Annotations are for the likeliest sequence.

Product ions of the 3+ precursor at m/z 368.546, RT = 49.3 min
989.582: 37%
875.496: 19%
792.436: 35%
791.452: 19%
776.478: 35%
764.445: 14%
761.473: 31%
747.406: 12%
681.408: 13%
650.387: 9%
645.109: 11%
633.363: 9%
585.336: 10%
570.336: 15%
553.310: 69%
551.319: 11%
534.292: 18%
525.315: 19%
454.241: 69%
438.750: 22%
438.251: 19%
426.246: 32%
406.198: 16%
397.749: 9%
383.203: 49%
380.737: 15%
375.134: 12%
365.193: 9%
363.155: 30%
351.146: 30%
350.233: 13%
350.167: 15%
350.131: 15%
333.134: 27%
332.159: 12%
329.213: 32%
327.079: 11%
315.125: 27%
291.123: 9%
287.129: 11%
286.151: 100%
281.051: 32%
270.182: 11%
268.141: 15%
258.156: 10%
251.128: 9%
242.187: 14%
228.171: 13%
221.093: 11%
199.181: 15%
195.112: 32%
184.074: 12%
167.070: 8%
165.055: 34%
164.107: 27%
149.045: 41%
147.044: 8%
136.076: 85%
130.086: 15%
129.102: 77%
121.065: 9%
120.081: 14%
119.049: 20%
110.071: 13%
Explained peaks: 551.319 (y4), 650.387 (y5), 286.151 (b2), 383.203 (b3), 454.241 (b4), 553.310 (b5), 681.408 (b6), 397.749 (b7^2), 406.198 (y3-17), 534.292 (y4-17), 633.363 (y5-17), 268.141 (b2-18), 365.193 (b3-18), 776.478 (b7-18), 258.156 (a2), 426.246 (a4), 525.315 (a5), 136.076 (immonium Y)
Plausible peptides:
- REPAVKLQY, 0.99
Molecular formula: C50H82N14O14 | Calculated mass: 1102.6135 Da | Explained intensity: 39% | Precursor neutral mass: 1102.616 Da

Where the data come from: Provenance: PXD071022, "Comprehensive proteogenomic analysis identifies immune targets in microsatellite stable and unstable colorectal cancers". This sample is of Homo sapiens origin. Sample details: material: primary tumor tissue (sigmoid colon); clinical group: colon adenocarcinoma; extract: HLA class I peptides (W6/32 immunoprecipitation). The samples were not digested with a protease. Instrument used: Orbitrap Ascend.